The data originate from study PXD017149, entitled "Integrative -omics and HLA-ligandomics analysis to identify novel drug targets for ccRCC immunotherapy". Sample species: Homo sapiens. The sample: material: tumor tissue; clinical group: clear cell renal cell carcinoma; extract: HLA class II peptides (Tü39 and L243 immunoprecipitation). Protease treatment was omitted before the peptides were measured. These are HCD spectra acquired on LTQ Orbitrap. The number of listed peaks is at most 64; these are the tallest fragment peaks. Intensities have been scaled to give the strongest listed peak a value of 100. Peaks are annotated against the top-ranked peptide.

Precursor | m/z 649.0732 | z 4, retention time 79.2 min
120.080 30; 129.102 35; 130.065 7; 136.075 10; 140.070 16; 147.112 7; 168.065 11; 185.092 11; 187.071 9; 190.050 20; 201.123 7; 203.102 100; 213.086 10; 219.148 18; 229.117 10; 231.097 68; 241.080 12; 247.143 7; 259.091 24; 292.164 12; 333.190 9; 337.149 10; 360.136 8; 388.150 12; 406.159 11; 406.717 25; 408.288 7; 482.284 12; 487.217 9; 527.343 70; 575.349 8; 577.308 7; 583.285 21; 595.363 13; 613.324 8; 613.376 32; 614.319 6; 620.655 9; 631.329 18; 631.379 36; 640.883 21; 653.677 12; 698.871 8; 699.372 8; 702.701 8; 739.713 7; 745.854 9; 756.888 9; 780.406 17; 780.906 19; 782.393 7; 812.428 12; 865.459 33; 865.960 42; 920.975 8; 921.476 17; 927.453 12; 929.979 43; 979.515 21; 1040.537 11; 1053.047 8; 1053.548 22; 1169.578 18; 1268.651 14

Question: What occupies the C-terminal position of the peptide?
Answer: K, lysine.

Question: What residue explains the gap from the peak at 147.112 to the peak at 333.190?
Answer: Delta = 186.078; match: tryptophan (W) (residue mass 186.079).

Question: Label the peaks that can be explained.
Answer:
| m/z | ion |
|---|---|
| 147.11 | y1 +K |
| 333.19 | y2 +W |
| 583.29 | y4 +SY |
| 812.43 | y6 +TK |
| 406.72 | y6^2 |
| 927.45 | y7 +D |
| 1040.54 | y8 +I |
| 1169.58 | y9 +E |
| 1268.65 | y10 +V |
| 698.87 | y11^2 +K |
| 780.41 | y12^2 +Y |
| 865.46 | y14^2 +GI |
| 577.31 | y14^3 |
| 929.98 | y15^2 +E |
| 979.52 | y16^2 +V |
| 1053.05 | y17^2 +F |
| 231.10 | b2 +TE |
| 360.14 | b3 +E |
| 129.10 | y1-H2O |
| 920.98 | y15-H2O^2 |
| 213.09 | b2-H2O |
| 203.10 | a2 |
| 187.07 | int. EG |
| 201.12 | int. VE-CO |
| 219.15 | int. FV-CO |
| 229.12 | int. VE |
| 241.08 | int. EE-H2O |
| 247.14 | int. FV |
| 259.09 | int. EE |
| 292.16 | int. YK |
| 388.15 | int. EEF-H2O |
| 406.16 | int. EEF |
| 120.08 | immonium F |
| 136.08 | immonium Y |
| 699.37 | y11^2 13C |
| 780.91 | y12^2 13C |
| 865.96 | y14^2 13C |
| 921.48 | y15-H2O^2 13C |

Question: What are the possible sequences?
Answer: TEEEFVEGIYKVEIDTKSYWK, high

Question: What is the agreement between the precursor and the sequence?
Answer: Calculated m/z: 649.0732; error: +0.1 ppm.

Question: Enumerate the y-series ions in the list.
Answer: y1, y2, y4, y6, y7, y8, y9, y10, y11, y12, y14, y15, y16 and y17.